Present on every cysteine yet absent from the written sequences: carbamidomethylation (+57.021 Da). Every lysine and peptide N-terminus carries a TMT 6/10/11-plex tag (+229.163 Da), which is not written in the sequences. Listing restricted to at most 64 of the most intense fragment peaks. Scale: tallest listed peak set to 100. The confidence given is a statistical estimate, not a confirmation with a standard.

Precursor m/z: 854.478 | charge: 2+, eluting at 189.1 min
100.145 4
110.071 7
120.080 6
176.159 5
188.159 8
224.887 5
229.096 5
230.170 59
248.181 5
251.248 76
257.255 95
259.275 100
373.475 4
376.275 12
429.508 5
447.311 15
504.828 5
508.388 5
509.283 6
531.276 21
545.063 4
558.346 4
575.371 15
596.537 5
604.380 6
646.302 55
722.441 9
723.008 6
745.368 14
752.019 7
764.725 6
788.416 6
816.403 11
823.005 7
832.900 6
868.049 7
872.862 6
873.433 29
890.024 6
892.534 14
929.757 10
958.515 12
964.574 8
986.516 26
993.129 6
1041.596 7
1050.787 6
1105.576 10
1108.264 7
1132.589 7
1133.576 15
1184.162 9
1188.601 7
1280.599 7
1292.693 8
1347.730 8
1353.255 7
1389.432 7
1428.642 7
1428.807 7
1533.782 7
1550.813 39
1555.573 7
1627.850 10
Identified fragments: 376.28 [y1] | 447.31 [y2] | 575.37 [y3] | 722.44 [y4] | 892.53 [y6] | 1292.69 [y10] | 531.28 [b2] | 646.30 [b3] | 745.37 [b4] | 816.40 [b5] | 873.43 [b6] | 986.52 [b7] | 1133.58 [b8] | 558.35 [y3-NH3] | 788.42 [a5] | 958.52 [a7] | 120.08 [imm(F)] | 230.17 [intact tag]
Sequences that fit: {"WDDVAGLFQAK": 0.99}
PTMs: only the fixed ones
Elemental formula: C74[13C]8H124N16[15N]2O21
Monoisotopic mass: 1706.9398 Da
Explained intensity: 36%
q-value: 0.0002
Protein: vesicle-fusing ATPase (MGAL_10B041428, A0A8B6GF72)
Species: Mytilus galloprovincialis
Order not shown by the fragments: none

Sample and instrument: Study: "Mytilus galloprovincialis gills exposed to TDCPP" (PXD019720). The sample was obtained from Mytilus galloprovincialis. Experimental condition: run type: fraction series; material: gills; mixed conditions: control, solvent control (acetone) and TDCPP 10 µg/L at 7 and 28 days; extract: high pH reversed-phase peptide fraction; fraction: fraction 7. Digestion enzyme: trypsin. Recorded on LTQ Orbitrap Elite.